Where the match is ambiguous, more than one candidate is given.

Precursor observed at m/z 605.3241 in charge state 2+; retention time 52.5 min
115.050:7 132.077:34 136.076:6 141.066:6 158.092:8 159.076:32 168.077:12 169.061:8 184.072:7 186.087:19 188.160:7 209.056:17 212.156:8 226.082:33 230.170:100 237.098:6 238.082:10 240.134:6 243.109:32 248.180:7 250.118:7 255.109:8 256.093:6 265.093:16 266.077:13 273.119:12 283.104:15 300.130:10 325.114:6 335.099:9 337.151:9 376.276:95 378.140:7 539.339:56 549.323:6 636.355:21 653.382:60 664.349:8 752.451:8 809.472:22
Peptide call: SANQGVNYK(tmt), 99%
Calculated mass: 1208.6352 Da
Mass error: -1.3 ppm
Intensity explained: 66%
Marked peaks: 376.276 [y1 +K(tmt)], 539.339 [y2 +Y], 653.382 [y3 +N], 752.451 [y4 +V], 809.472 [y5 +G], 159.076 [b2 +SA], 273.119 [b3 +N], 636.355 [y3-NH3], 141.066 [b2-H2O], 255.109 [b3-H2O], 256.093 [b3-NH3], 158.092 [int. AN-CO], 186.087 [int. AN], 243.109 [int. NQ], 300.130 [int. NQG], 136.076 [Y immonium], 230.170 [intact tag]

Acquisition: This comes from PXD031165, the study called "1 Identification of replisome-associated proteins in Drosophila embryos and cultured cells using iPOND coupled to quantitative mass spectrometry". Sample from Drosophila melanogaster. Sample conditions: material: whole embryos; time: 3-5 h after egg laying (post-MZT); extract: iPOND streptavidin pull-down of EdU-labelled nascent chromatin; multiplexed conditions: EdU pulse and thymidine chase replicates. Digest: trypsin. The data were collected using HCD fragmentation.